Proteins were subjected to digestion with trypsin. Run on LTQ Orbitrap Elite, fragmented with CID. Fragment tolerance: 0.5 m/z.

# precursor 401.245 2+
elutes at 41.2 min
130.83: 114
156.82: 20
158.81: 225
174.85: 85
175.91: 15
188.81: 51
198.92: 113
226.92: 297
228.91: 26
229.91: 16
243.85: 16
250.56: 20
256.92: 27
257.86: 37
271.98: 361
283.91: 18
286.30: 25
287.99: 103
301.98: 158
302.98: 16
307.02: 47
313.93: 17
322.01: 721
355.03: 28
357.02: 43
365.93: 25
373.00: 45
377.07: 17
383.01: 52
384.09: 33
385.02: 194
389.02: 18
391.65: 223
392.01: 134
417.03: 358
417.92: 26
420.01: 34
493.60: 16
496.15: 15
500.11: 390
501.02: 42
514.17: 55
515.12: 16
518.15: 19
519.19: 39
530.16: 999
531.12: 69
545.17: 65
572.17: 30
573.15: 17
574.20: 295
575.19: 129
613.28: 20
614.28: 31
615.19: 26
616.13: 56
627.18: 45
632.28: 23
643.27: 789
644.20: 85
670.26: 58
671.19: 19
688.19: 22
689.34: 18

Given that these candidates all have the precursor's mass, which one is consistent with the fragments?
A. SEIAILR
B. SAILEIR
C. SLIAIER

It is B, SAILEIR. The b and y ions that match come to 4 for A, 11 for B and 5 for C.

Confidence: very high
Ion assignments: {"174.85": "y1", "287.99": "y2", "417.03": "y3", "530.16": "y4", "643.27": "y5", "322.01": "y5++", "158.81": "b2", "271.98": "b3", "385.02": "b4", "514.17": "b5", "627.18": "b6", "156.82": "y1-H2O", "130.83": "a2", "357.02": "a4", "392.01": "prec-H2O++", "417.92": "y3 isotope", "515.12": "b5 isotope", "531.12": "y4 isotope", "644.20": "y5 isotope"}